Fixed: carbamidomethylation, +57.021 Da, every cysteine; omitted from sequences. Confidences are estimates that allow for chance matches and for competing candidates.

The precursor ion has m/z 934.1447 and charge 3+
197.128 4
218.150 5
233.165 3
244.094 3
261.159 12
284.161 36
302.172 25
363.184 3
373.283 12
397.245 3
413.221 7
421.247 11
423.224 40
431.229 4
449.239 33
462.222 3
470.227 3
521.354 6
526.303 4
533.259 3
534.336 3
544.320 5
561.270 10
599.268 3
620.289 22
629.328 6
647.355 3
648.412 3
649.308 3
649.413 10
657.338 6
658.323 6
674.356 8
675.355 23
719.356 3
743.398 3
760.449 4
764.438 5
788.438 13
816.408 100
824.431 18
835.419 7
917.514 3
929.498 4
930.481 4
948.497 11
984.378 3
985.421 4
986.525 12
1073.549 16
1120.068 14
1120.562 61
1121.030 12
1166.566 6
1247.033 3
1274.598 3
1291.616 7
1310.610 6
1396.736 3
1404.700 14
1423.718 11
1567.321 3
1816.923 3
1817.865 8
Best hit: STLFIPPIDPESVIW[+31.9898]SGLPVSADEAK, very likely
Mods: dioxidation on W15 | Molecular formula: C128H198N28O42 | Species: Sordaria macrospora | Precursor neutral mass: 2799.412 Da | Residues whose order the peaks leave open: S1-L3, P6-D9, P10-V13, D23-E24, A25-K26
Assigned peaks: 816.408 -> y8; 423.224 -> internal PPID; 284.161 -> b3-18; 449.239 -> b4; 302.172 -> b3; 620.289 -> y6; 1073.549 -> y11; 1120.068 -> y21^2+; 1404.700 -> y13; 261.159 -> internal LF; 986.525 -> y10; 421.247 -> a4; 1291.616 -> y12; 218.150 -> y2; 544.320 -> b5-18; 197.128 -> internal PV; 929.498 -> y9; 431.229 -> b4-18; 1816.923 -> y17; 533.259 -> y5; 1396.736 -> b13; 470.227 -> internal PVSAD; 1274.598 -> y12-17; 397.245 -> internal LPVS; 719.356 -> y7; 599.268 -> internal PVSADE; 233.165 -> internal LF-28; 462.222 -> y4

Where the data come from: The sample is from Sordaria macrospora. Conditions of this sample: strain: R19027 (wild type); genotype: wild type; genome: PRJNA391581; material: mycelium; time: 7 days; medium: BMM liquid medium; method: trypsin digestion, pH 8. The digest was prepared with trypsin.